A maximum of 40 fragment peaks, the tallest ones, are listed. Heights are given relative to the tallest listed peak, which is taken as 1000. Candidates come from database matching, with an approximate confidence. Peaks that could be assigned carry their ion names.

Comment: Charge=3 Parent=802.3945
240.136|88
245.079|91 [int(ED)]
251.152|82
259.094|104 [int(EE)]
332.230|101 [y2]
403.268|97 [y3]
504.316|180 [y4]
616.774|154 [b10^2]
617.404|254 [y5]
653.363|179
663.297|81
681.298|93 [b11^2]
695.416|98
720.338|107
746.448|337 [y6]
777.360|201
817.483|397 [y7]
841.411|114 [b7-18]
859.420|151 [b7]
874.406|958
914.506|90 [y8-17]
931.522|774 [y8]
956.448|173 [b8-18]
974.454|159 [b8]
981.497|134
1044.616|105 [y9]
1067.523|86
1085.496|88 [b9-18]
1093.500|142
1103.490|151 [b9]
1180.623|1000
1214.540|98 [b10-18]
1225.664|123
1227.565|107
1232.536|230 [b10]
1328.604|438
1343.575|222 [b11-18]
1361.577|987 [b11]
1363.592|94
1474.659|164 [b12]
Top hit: ETTERLEDEEEINAELTAK(cam)K (moderate, 70%) / ETTERLEDEEEINAELTAKK(cam) (very weak, 5%) / another sequence or form (very weak, 25%)
The fragments leave the site open.

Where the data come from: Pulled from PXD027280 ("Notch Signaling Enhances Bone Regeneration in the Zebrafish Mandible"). Sample organism: Danio rerio. Conditions of this sample: material: regenerating mandible tissue. Peptides were generated by digestion with trypsin. The spectra were recorded on Q Exactive HF. These are deconvoluted peaks, so an ion of higher charge, the precursor included, can appear at its 1+ m/z.